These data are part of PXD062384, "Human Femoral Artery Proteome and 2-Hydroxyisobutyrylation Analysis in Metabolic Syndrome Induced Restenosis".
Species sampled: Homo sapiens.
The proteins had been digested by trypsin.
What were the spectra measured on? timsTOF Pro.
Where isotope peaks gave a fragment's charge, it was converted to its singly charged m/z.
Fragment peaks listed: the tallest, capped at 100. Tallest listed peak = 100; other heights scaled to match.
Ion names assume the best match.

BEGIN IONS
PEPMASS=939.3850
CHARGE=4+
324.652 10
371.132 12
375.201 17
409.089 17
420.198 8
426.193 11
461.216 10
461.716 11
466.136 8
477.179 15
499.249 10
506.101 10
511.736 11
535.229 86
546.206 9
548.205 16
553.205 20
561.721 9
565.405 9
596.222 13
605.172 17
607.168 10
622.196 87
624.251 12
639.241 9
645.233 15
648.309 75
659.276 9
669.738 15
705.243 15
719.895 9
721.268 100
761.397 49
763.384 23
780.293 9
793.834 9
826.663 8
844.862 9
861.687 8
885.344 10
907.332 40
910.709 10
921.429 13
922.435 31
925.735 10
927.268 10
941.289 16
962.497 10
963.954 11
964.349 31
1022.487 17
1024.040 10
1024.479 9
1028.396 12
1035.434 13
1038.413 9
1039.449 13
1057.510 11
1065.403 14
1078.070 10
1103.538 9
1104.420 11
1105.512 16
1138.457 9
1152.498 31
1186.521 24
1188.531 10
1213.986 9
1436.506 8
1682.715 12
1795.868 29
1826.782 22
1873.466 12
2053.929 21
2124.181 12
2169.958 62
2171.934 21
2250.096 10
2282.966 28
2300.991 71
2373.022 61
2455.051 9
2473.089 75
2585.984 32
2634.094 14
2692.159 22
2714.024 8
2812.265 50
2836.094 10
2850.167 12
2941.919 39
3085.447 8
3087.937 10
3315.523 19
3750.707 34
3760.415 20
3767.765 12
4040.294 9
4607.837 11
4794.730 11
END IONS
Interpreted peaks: y3 +NNK 375.20, y4 +C[+57.0215] 535.23, y5 +I 648.31, y6 +I 761.40, y7 +C[+57.0215] 921.43, y7(2+) 461.22, y8 +T 1022.49, y8(2+) 511.74, y15(2+) 963.95, y17 +DQ 2169.96, y18 +M 2300.99, y19(2+) +A 1186.52, y20 +T 2473.09, b3 +C[+119.0041]GE 409.09, b5 +NV 622.20, b6 +V 721.27, b8 +GE 907.33, b9 +G 964.35, b10 +T 1065.40, b23 2585.98, y18-H2O 2282.97, y20-H2O 2455.05, b4-NH3 506.10, b5-NH3 605.17, b11-H2O 1104.42, b14-H2O 1436.51, y7(2+) isotope 461.72
Interpretation: C[+119.0041]GENVVGEGTGC[+57.0215]TAMDQVFHVDC[+57.0215]FTC[+57.0215]IIC[+57.0215]NNK (85%)
Monoisotopic mass: 3753.5119 Da
Precursor error: -0.3 ppm
Matched intensity: 47%
Bonds covered: 18 of 31
From protein: Lipoma-preferred partner (LPP, Q93052)
Species: Homo sapiens
Neutral mass: 3753.511 Da